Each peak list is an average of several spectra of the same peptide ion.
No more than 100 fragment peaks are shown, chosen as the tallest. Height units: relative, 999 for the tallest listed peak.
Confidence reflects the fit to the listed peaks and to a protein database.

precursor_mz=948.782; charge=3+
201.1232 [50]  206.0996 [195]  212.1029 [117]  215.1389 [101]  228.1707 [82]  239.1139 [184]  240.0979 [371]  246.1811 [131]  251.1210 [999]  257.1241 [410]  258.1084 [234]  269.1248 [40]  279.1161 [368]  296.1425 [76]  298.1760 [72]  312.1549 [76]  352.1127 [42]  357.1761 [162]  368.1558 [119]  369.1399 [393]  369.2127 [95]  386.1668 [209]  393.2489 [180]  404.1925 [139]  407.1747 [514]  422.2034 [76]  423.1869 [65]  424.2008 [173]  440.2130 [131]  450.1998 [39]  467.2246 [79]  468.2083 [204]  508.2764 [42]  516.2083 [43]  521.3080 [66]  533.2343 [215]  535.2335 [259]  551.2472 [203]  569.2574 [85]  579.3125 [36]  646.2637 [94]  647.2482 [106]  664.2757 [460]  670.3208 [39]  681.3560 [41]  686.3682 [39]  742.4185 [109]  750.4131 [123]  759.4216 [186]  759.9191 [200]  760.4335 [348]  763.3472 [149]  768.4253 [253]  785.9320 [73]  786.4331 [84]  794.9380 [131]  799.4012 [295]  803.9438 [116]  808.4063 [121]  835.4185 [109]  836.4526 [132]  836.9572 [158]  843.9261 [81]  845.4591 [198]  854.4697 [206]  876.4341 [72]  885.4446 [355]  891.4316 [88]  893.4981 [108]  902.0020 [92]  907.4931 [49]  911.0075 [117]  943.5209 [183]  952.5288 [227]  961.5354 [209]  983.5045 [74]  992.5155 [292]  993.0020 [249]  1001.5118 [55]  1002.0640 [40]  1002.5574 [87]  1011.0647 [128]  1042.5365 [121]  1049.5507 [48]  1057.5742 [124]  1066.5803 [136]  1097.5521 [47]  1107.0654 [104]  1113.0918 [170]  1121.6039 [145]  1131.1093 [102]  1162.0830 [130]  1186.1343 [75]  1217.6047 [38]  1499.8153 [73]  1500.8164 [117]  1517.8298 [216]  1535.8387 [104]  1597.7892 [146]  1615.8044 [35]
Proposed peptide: MFQQEVT[+79.9663]ITAPNGLHT[+79.9663]RPAAQFVK, 70% or MFQQEVTIT[+79.9663]APNGLHT[+79.9663]RPAAQFVK, 30%
From protein: Phosphocarrier protein HPr (ptsH, P0AA04); Protein positions: 1-24; Species: Escherichia coli
Fragment matches under the best match: 246.18 y2, 393.25 y3, 521.31 y4, 760.43 y7, 1097.55 y9, 1615.80 y14, 808.41 y14²⁺, 843.93 y15²⁺, 279.12 b2, 407.17 b3, 535.23 b4, 664.28 b5, 763.35 b6, 228.17 y2-H2O, 1517.83 y14-H3PO4, 1597.79 y14-H2O, 759.42 y14-H3PO4²⁺, 799.40 y14-H2O²⁺, 794.94 y15-H3PO4²⁺, 835.42 y15-NH3²⁺, 845.46 y16-H3PO4²⁺, 885.44 y16-H2O²⁺, 902.00 y17-H3PO4²⁺, 992.52 y18-H3PO4²⁺, 646.26 b5-H2O, 647.25 b5-NH3, 251.12 a2, 269.12 int(PNG), 357.18 int(QEV), 368.16 int(QQE-H2O), 386.17 int(QQE), 404.19 int(FQQ), 533.23 int(FQQE), 759.92 y14-H3PO4²⁺ 13C, 993.00 y18-H3PO4²⁺ 13C

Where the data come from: This sample is of Escherichia coli origin. The fragments were produced by HCD.